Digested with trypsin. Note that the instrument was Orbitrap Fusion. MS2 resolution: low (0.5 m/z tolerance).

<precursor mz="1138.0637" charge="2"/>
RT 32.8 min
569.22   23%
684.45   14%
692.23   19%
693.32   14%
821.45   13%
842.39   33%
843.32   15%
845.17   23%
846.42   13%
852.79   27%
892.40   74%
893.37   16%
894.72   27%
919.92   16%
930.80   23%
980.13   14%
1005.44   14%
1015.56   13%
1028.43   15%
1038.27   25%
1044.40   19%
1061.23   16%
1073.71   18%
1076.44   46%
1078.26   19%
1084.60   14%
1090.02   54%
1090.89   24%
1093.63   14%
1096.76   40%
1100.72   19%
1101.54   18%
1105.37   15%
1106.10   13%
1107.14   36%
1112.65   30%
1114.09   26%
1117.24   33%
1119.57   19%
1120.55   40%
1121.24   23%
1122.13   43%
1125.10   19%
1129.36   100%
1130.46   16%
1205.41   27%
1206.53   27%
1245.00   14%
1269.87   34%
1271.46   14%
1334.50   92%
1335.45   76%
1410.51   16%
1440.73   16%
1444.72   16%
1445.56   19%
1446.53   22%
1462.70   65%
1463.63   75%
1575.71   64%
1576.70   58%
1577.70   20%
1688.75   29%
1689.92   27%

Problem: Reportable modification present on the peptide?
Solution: No, there is none to report.

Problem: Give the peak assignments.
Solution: 692.23 (y5), 892.40 (y7), 1005.44 (y8), 1076.44 (y9), 1205.41 (y10), 1334.50 (y11), 1462.70 (y12), 1575.71 (y13), 1688.75 (y14), 1073.71 (y19^2), 1445.56 (y12-NH3), 569.22 (b6-H2O), 1129.36 (parent-H2O^2), 893.37 (y7 M+1), 1335.45 (y11 M+1), 1576.70 (y13 M+1), 1689.92 (y14 M+1)

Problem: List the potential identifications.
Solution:
  EASEAVLLQEEALAEKEMER 99%

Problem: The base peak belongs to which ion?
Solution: m/z 1129.36 is due to parent-H2O^2, that is, the whole peptide after loss of water.

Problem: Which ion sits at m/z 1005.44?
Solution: m/z 1005.44 is assigned as y8, that is, the last 8 residues (LAEKEMER), charge 1+.

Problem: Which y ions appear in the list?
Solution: y5, y7, y8, y9, y10, y11, y12, y13, y14 and y19.